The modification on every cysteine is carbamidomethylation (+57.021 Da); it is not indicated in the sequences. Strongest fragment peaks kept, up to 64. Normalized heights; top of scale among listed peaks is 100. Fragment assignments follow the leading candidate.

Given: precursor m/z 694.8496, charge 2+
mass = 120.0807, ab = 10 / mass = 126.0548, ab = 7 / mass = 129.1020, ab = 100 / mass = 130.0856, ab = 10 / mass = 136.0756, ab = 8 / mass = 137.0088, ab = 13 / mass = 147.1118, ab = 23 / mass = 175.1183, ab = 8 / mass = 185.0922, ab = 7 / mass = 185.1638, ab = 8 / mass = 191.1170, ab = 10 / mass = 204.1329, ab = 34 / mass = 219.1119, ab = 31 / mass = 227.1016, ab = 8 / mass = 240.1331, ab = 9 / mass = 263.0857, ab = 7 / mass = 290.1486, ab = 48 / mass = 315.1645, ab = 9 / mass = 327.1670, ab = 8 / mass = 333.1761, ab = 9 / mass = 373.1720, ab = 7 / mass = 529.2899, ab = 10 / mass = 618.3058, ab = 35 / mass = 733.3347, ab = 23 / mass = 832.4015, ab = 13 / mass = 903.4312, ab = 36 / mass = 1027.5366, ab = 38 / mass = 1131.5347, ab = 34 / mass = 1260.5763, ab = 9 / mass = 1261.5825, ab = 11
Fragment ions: 147.1118 is y(1) +K, 204.1329 is y(2) +G, 333.1761 is y(3) +E, 618.3058 is y(6) +GEV, 733.3347 is y(7) +N[Deamidated], 832.4015 is y(8) +V, 903.4312 is y(9) +A, 1131.5347 is y(11) +DI, 1260.5763 is y(12) +E, 373.1720 is b(3) +KED, 129.1020 is y(1)-18, 130.0856 is y(1)-17, 315.1645 is y(3)-18, 240.1331 is b(2)-18, 1261.5825 is y(12) M+1
Proposed peptide: KEDIAVN[Deamidated]GEVEGK
Conf.: firm
Runners-up: none
PTMs: deamidation on N7 | Elemental formula: C58H97N15O24 | Monoisotopic mass: 1387.6831 Da | Mass error: +1.1 ppm | Bonds covered: 10 of 12 | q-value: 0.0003 | Measured neutral mass: 1387.685 Da

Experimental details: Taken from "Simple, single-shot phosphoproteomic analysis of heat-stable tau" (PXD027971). Species listed for the study: Macaca mulatta and Rattus norvegicus. The sample: material: dorsolateral prefrontal cortex; time: 19.5 years of age; age group: aged, low tau phosphorylation; extract: heat-stable fraction, total lysate (unenriched). The protease here was trypsin. The measurements were made on Q Exactive.